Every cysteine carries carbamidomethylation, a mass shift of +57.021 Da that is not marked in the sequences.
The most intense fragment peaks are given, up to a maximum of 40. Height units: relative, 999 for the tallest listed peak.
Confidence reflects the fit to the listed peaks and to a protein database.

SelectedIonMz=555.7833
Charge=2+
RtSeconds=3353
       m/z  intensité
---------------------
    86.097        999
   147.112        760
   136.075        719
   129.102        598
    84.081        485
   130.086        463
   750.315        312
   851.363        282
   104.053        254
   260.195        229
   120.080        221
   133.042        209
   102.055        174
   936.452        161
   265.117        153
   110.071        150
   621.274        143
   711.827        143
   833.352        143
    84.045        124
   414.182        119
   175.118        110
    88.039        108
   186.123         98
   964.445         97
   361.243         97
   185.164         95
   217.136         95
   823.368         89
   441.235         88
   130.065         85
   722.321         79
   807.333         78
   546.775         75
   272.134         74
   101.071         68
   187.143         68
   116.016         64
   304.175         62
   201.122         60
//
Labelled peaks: 147.112 y1, 260.195 y2, 361.243 y3, 272.134 b2, 621.274 b4, 750.315 b5, 851.363 b6, 964.445 b7, 129.102 y1-H2O, 130.086 y1-NH3, 833.352 b6-H2O, 722.321 a5, 823.368 a6, 936.452 a7, 546.775 precursor-H2O++, 84.045 imm E-H2O, 84.081 imm K-NH3, 86.097 imm L/I, 88.039 imm D, 102.055 imm E, 136.075 imm Y
Hits:
* RDYWETLK	99%
Formula: C51H75N13O15; Calculated mass: 1109.5506 Da; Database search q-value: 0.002

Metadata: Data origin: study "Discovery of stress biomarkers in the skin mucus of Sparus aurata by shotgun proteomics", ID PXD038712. The sample was prepared from Sparus aurata. Conditions of this sample: material: skin mucus; treatment: hypoxia. Proteolysis was carried out with trypsin. Tandem mass spectra were obtained on Q Exactive.